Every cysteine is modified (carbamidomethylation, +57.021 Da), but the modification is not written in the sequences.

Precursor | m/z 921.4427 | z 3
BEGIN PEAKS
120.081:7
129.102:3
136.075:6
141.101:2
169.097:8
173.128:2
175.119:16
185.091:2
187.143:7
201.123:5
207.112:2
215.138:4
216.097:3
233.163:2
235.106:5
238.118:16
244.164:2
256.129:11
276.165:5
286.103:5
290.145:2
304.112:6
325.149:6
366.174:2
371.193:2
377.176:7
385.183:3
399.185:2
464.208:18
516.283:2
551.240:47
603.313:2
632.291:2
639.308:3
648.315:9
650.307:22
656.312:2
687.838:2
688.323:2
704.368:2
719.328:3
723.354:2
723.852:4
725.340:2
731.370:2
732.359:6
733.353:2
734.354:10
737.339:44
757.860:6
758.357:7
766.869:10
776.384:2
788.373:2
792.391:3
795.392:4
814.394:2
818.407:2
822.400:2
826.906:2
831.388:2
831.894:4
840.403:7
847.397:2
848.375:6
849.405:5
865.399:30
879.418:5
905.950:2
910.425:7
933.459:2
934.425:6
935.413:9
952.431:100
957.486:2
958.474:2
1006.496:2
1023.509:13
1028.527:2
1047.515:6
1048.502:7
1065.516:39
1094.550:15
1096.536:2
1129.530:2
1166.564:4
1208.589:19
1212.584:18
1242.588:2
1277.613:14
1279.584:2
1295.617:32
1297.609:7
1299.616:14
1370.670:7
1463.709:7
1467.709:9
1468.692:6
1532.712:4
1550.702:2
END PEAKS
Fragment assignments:
175.12	y1
290.15	y2
377.18	y3
464.21	y4
551.24	y5
650.31	y6
737.34	y7
865.40	y8
952.43	y9
1065.52	y10
1212.58	y11
1299.62	y12
1467.71	y14
734.35	y14^2
304.11	b3
795.39	b8
910.43	b9
1023.51	b10
1094.55	b11
1208.59	b12
1295.62	b13
648.32	b13^2
1463.71	b15
732.36	b15^2
849.41	b17^2
905.95	b18^2
632.29	y6-H2O
719.33	y7-H2O
847.40	y8-H2O
848.38	y8-NH3
934.43	y9-H2O
935.41	y9-NH3
1047.52	y10-H2O
286.10	b3-H2O
399.19	b4-H2O
1277.61	b13-H2O
639.31	b13-H2O^2
687.84	b14-H2O^2
688.32	b14-NH3^2
723.35	b15-H2O^2
723.85	b15-NH3^2
766.87	b16-H2O^2
840.40	b17-H2O^2
141.10	int(PA-CO)
169.10	int(PA)
173.13	int(LS-CO)
185.09	int(SP)
187.14	int(TL-CO)
201.12	int(LS)
207.11	int(SF-CO)
215.14	int(TL)
216.10	int(SQ)
235.11	int(SF)
238.12	int(SPA-H2O)
256.13	int(SPA)
366.17	int(LHD)
516.28	int(PASFL)
603.31	int(PASFLS)
120.08	immonium F
Leading candidate: SDTLGALHDLANSPASFLSQSVSSSDR
Probability: 99%
Modifications: none | Elemental formula: C115H184N34O45 | Monoisotopic mass: 2761.3155 Da | Mass error: -3.3 ppm | Backbone bonds with an ion: 19 of 26 | From protein: HAUS augmin-like complex subunit 6 (HAUS6, Q7Z4H7) | Protein positions: 447-473 | Protein's organism: Homo sapiens | Order taken from the database: S1-T3, L4-H8, P14-A15

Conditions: The sample under study is from Homo sapiens. Fragmentation mode: HCD.